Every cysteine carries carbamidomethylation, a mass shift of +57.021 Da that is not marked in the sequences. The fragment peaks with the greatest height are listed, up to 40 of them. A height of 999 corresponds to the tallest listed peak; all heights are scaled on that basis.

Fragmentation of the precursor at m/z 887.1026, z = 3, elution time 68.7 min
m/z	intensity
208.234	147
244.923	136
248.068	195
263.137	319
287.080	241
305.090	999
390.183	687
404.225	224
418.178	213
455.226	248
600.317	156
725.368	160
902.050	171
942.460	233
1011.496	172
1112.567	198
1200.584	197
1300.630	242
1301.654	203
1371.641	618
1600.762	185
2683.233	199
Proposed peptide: CSGIASAAATAVEVATSTGWAGHVAGTR
Assignment confidence: fairly high, 90%
Precursor error: +1.5 ppm
Bond coverage: 8 of 27
From protein: Nicotinate-nucleotide pyrophosphorylase [carboxylating] (Qprt, Q5I0M2)
Protein's organism: Rattus norvegicus
Neutral mass: 2658.286 Da
Labelled peaks: b2 (248.068), b3-H2O (287.080), b3 (305.090), y4 (404.225), b4 (418.178), y10 (1011.496), y11 (1112.567), y13 (1300.630), y14 (1371.641)

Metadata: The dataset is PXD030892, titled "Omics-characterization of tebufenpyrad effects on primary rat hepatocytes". Derived from Rattus norvegicus. Sample details: treatment: vehicle (DMSO); dose: 0 µM (1% DMSO); time: 24 h. Protease for the digest: trypsin. The data come from Q Exactive.